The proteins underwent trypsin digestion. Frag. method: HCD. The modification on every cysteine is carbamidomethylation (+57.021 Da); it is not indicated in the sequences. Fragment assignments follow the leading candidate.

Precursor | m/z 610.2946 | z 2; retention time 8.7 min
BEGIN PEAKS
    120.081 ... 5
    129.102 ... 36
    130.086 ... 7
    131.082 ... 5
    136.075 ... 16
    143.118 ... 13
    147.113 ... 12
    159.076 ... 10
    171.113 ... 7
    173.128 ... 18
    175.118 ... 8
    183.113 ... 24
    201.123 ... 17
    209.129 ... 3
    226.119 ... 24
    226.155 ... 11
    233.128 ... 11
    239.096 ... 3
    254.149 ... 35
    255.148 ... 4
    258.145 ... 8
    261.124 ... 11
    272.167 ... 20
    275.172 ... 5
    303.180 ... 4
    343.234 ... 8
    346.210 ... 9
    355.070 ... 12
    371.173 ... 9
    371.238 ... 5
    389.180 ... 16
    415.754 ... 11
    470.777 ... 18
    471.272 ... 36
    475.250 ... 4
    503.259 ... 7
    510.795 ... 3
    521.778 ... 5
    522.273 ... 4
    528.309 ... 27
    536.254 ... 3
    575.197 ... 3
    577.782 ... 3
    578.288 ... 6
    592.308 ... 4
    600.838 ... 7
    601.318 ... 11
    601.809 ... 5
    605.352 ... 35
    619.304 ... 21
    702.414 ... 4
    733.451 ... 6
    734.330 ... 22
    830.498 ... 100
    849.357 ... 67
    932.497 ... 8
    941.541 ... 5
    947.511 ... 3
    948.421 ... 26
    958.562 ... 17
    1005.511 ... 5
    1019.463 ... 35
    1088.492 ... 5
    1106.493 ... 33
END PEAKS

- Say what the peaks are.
  147.113 y1 | 275.172 y2 | 346.210 y3 | 475.250 y4 | 619.304 y6 | 734.330 y7 | 849.357 y8 | 948.421 y9 | 1019.463 y10 | 1106.493 y11 | 201.123 b2 | 129.102 y1-H2O | 130.086 y1-NH3 | 258.145 y2-NH3 | 1088.492 y11-H2O | 183.113 b2-H2O | 254.149 b3-H2O | 173.128 a2

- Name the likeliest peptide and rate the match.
  ISAVDDGSEAQK
Estimated probability: 0.99
Competing matches: none close

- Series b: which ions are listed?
  b2.

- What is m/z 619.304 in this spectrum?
  Identity of m/z 619.304: y6 - the last 6 residues (GSEAQK), charge 1+.

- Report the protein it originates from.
  Na(+)/H(+) exchange regulatory cofactor NHE-RF2 (SLC9A3R2, A0A2B4RGC1), residues 41 to 52.